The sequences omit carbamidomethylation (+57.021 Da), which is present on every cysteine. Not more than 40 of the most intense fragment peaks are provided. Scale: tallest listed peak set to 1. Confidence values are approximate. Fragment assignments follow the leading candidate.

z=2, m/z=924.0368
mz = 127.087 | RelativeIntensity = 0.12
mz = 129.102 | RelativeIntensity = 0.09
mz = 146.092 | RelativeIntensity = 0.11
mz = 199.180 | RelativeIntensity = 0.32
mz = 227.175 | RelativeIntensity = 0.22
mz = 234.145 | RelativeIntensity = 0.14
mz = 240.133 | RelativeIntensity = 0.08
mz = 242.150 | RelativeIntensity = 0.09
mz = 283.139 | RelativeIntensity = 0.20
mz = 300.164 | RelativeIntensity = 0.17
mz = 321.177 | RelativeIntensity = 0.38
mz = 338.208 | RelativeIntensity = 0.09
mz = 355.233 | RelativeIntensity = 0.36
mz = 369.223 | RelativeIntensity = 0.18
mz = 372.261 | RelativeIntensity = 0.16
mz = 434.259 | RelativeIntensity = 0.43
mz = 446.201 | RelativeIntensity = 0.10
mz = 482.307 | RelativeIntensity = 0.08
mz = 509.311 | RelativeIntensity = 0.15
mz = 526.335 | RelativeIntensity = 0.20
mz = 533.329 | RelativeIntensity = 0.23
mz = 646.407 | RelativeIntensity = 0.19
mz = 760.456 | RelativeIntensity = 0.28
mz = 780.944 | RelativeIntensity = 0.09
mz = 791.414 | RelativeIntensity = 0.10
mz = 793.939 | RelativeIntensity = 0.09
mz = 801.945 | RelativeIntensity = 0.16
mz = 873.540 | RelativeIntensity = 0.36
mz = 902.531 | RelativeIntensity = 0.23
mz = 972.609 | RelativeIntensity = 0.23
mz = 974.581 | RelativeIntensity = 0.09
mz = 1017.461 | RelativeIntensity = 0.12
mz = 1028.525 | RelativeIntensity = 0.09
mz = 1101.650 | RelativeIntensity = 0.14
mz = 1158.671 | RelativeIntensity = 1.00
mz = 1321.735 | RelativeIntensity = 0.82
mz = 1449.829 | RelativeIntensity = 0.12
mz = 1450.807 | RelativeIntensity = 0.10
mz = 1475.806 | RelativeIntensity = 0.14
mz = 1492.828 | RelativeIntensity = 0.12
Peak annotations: [(234.15, "y2"), (321.18, "y3"), (434.26, "y4"), (533.33, "y5"), (646.41, "y6"), (760.46, "y7"), (873.54, "y8"), (972.61, "y9"), (1101.65, "y10"), (1158.67, "y11"), (1321.74, "y12"), (1492.83, "y13"), (227.18, "b2"), (355.23, "b3"), (526.34, "b4"), (129.10, "y1-H2O"), (1475.81, "y13-NH3"), (801.95, "y14-H2O++"), (338.21, "b3-NH3"), (509.31, "b4-NH3"), (199.18, "a2"), (242.15, "int. LQ"), (300.16, "int. QK[+43.0058]")]
ID: LLQK[+43.0058]YGEVLNLVLSSK
Reliability: 0.98
Also possible: none in contention
Calculated mass: 1846.0564 Da
Error: +1.4 ppm
Explained intensity: 75%
Cleavages seen: 13 of 15
From protein: DnaJ homolog subfamily C member 17 (DNAJC17, Q9NVM6)
Protein positions: 197-212
Taxon: Homo sapiens
Observed mass: 1846.059 Da
Stretches of unproven order: S15-K16

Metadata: The sample derives from Homo sapiens. Digestion protease: trypsin. Fragmentation was done with HCD.